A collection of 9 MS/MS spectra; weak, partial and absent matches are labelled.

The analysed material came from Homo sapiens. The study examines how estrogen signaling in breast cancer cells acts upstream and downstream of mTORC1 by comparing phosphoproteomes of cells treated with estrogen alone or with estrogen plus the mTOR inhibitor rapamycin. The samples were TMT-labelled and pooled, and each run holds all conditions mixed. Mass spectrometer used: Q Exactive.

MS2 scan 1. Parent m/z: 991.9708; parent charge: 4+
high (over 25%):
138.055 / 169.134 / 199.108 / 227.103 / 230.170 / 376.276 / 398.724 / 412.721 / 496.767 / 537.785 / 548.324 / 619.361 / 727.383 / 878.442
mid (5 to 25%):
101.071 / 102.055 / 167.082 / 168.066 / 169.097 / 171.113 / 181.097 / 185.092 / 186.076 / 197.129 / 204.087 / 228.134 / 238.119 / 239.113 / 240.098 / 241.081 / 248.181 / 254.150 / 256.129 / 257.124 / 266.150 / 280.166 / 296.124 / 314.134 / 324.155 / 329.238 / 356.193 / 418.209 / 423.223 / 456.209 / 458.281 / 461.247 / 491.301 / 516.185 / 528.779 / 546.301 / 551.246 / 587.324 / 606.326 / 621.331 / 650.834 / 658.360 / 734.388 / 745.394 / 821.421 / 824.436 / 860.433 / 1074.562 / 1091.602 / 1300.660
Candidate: unknown
Measured neutral mass: 3963.854 Da

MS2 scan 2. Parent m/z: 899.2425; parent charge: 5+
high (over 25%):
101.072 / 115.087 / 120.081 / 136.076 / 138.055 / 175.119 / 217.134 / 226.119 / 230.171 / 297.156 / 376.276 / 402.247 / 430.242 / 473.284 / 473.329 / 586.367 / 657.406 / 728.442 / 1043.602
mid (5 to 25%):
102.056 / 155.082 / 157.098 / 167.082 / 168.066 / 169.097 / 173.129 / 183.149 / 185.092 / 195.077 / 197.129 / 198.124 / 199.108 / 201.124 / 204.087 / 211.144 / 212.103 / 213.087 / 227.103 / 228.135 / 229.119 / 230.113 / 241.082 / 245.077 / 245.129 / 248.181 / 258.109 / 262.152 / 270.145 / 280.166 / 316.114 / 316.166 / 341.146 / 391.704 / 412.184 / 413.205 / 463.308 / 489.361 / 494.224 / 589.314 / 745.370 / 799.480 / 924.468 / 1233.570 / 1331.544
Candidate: not identified
Measured neutral mass: 4491.176 Da

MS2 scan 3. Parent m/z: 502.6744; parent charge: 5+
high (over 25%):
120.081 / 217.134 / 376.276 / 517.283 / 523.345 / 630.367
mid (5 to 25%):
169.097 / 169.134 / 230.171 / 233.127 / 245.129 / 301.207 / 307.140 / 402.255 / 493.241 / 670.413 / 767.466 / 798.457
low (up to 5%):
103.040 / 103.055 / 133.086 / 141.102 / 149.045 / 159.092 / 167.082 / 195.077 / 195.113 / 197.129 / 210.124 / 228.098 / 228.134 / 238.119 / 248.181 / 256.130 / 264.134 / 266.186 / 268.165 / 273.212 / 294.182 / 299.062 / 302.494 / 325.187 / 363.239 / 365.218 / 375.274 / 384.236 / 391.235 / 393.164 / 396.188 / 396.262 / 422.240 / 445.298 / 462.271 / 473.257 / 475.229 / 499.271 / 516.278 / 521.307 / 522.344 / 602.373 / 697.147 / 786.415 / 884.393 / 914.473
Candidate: no confident match
Measured neutral mass: 2508.336 Da

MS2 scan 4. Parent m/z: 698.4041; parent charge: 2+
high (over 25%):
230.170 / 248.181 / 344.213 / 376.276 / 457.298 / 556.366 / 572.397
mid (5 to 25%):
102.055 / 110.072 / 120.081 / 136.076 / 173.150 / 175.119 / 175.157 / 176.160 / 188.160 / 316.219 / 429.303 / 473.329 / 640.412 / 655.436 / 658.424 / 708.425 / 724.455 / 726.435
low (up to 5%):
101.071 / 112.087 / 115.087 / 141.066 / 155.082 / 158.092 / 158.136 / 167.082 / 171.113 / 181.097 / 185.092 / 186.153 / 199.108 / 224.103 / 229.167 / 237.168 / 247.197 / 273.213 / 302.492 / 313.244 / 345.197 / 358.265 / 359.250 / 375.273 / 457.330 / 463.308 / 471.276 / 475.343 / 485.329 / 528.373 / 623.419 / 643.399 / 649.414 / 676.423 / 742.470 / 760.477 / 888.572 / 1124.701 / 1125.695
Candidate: (tmt)-NIVST(ph)PVK(tmt) (99%)
Calculated mass: 1394.7940 Da | Precursor mass error: -0.3 ppm | Cleavages seen: 7 of 7 | Source protein: Hydroxymethylglutaryl-CoA lyase, mitochondrial (HMGCL, P35914) | Measured neutral mass: 1394.794 Da | Order not shown by the fragments: none
Ion assignments:
ion	m/z
tag ion	230.170
a1	316.219
b1	344.213
y1-H2O	358.265
y1-NH3	359.250
y1	376.276
a2	429.303
b2	457.298
y2-H2O	457.330
y2	475.343
a3	528.373
b3	556.366
y3	572.397
b4	643.399
p-H3PO4²⁺	649.414
y4-H3PO4	655.436
b5-H3PO4	726.435
y5-H3PO4	742.470

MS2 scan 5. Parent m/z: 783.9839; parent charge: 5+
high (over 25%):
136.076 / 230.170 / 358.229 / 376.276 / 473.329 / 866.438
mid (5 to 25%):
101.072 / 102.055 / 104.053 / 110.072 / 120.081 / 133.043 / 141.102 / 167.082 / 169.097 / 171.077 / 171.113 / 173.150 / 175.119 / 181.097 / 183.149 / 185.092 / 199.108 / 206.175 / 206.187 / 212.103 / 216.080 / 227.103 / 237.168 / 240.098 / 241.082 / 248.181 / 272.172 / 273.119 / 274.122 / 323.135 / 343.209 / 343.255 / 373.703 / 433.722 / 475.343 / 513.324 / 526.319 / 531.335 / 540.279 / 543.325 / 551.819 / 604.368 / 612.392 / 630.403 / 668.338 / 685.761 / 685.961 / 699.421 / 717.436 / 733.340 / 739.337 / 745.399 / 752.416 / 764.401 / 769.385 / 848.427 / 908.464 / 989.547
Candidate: none found
Measured neutral mass: 3914.883 Da

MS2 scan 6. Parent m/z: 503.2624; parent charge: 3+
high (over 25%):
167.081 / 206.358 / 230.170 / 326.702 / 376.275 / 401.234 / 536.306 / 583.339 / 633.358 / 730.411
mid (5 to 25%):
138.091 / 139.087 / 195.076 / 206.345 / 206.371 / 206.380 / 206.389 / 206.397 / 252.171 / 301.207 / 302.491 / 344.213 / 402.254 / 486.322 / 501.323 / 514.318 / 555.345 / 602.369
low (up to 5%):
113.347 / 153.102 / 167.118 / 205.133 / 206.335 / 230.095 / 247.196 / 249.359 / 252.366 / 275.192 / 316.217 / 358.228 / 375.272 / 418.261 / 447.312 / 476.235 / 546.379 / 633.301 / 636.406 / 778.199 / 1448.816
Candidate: (tmt)-NGLS(ph)PPPC(cam)K(tmt) (99%)
Calculated mass: 1506.7671 Da | Precursor mass error: -1.2 ppm | Cleavages seen: 7 of 8 | Source protein: Epithelial splicing regulatory protein 1 (ESRP1, Q6NXG1) | Measured neutral mass: 1506.765 Da | Order not shown by the fragments: S4-P5
Ion assignments:
ion	m/z
tag ion	230.170
a1	316.217
b1	344.213
y1	376.275
b2	401.234
a3	486.322
b3	514.318
y2	536.306
b4-H3PO4	583.339
y3	633.358
y4	730.411

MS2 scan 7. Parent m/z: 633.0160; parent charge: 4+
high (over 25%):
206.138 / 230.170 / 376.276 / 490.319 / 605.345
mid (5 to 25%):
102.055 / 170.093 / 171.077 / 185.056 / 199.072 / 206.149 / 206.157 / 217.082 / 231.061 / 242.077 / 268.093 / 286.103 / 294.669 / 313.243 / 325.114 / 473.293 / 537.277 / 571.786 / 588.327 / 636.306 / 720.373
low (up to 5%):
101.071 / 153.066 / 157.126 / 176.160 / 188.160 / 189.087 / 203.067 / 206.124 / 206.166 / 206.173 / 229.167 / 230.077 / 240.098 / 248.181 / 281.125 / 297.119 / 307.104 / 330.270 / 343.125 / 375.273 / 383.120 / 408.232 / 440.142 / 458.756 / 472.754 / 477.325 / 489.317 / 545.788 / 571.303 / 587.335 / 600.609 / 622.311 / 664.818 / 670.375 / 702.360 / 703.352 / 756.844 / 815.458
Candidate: (tmt)-RSDVQEES(ph)EGS(ph)DTDDNK(tmt) (60%); else (tmt)-RSDVQEES(ph)EGSDT(ph)DDNK(tmt) (40%)
These differ only in where the modification sits.
Source protein: Tyrosine-protein kinase BAZ1B (BAZ1B, Q9UIG0) | Measured neutral mass: 2528.035 Da
Ion assignments, taking the likeliest candidate:
ion	m/z
Imm-Q	101.071
Imm-E	102.055
int. SD-H2O	185.056
int. DT-CO	189.087
int. DT-H2O	199.072
int. SD	203.067
int. DT	217.082
int. DN	230.077
tag ion	230.170
int. DD	231.061
b3²⁺	294.669
y1	376.276
b5²⁺	408.232
b6²⁺	472.754
y2	490.319
b7²⁺	537.277
b3-NH3	571.303
b8-H3PO4²⁺	571.786
y3-H2O	587.335
b3	588.327
y3	605.345
b9-H3PO4²⁺	636.306
b10-H3PO4²⁺	664.818
b4-NH3	670.375
y4-H2O	702.360
y4-NH3	703.352
y4	720.373
b5	815.458

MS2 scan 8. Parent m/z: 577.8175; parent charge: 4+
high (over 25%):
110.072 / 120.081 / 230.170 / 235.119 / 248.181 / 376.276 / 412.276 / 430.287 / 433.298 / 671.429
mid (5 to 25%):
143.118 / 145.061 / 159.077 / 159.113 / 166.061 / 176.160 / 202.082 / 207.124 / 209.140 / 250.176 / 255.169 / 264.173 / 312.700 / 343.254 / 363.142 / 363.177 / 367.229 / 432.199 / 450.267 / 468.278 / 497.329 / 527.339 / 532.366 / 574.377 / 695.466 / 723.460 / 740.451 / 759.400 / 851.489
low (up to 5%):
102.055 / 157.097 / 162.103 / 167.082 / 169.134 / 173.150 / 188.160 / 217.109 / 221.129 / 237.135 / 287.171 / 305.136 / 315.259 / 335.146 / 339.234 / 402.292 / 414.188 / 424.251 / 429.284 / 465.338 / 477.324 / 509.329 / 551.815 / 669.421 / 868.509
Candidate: (tmt)-LSPPVASGGIPHQS(ph)PPTK(tmt) (98%)
Calculated mass: 2307.2394 Da | Precursor mass error: +0.7 ppm | Cleavages seen: 8 of 17 | Source protein: Msx2-interacting protein (SPEN, Q96T58) | Measured neutral mass: 2307.241 Da | Order not shown by the fragments: P4-V5, A6-S14
Ion assignments:
ion	m/z
Imm-H	110.072
int. SG	145.061
int. AS	159.077
int. SGG	202.082
int. PH-CO	207.124
tag ion	230.170
int. PH	235.119
a1	315.259
b1	343.254
int. PHQ	363.177
y1	376.276
a2	402.292
b2-H2O	412.276
b2	430.287
y2	477.324
b3-H2O	509.329
b3	527.339
y8-H3PO4²⁺	551.815
y3	574.377
y4	671.429
a5	695.466
b5	723.460
y5-H3PO4	740.451
y6-H3PO4	868.509

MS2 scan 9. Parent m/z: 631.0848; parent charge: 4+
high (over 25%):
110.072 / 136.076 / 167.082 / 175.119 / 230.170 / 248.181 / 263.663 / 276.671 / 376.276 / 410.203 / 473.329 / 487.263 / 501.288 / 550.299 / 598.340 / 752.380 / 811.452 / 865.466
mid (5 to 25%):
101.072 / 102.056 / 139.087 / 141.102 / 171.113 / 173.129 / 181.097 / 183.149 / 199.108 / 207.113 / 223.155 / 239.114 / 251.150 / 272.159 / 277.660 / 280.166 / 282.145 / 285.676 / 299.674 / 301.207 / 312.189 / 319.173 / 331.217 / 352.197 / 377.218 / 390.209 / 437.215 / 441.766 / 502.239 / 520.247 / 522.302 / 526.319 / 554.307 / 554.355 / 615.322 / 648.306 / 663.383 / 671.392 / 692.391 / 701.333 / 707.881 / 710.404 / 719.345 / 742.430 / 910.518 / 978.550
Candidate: unknown
Measured neutral mass: 2520.310 Da